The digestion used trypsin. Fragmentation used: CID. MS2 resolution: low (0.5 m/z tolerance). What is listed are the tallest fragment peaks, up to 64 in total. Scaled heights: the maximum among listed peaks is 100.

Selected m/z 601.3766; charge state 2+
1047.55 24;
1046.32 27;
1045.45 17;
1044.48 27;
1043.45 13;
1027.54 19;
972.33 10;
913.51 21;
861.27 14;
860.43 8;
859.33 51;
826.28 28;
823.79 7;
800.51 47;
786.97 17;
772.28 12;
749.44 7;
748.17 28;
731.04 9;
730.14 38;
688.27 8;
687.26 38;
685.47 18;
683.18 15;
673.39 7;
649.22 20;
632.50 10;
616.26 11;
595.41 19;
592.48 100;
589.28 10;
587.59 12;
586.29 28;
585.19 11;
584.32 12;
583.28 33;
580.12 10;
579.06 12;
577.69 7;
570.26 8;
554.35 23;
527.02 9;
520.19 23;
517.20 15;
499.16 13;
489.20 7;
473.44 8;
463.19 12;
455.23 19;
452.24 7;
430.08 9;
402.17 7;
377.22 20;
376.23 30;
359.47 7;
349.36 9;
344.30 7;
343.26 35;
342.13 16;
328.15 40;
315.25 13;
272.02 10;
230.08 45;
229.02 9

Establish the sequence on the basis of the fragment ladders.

The neutral mass is 1200.739 Da for the 2+ precursor at m/z 601.3766.

y ladder from the C-terminus, baseline water + proton = 19.018:
y 586.29: +567.27 = an open gap
y 685.47: +99.18 = V
y 772.28: +86.81 = S
y 859.33: +87.05 = S
Step from the final y ion to the whole peptide (MH+): 342.42 = L/I with the terminal +229.16

In the b series, reading runs from the N-terminus and begins at a proton (1.007):
b1 343.26: +342.25 = L/I with the terminal +229.16
b2 430.08: +86.82 = S
b3 517.20: +87.12 = S
b4 616.26: +99.06 = V
b5 687.26: +71.00 = A
b6 800.51: +113.25 = L/I
b7 913.51: +113.00 = L/I
b8 1027.54: +114.03 = N
Last b ion to whole peptide (MH+, less water): 156.20 = R

Match = [TMT6plex]-LSSVALINR, mass (calc.) = 1200.739 Da. Caveat: nothing in these steps tells L from I.

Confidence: very high, 99%
Fragment matches:
mz,ion
272.02,y2-NH3+
315.25,a1+
343.26,b1+
430.08,b2+
489.20,a3+
499.16,b3-H2O+
517.20,b3+
586.29,y5+
592.48,precursor-H2O++
616.26,b4+
685.47,y6+
687.26,b5+
688.27,b5+ isotope
772.28,y7+
800.51,b6+
859.33,y8+
860.43,y8+ isotope
913.51,b7+
1027.54,b8+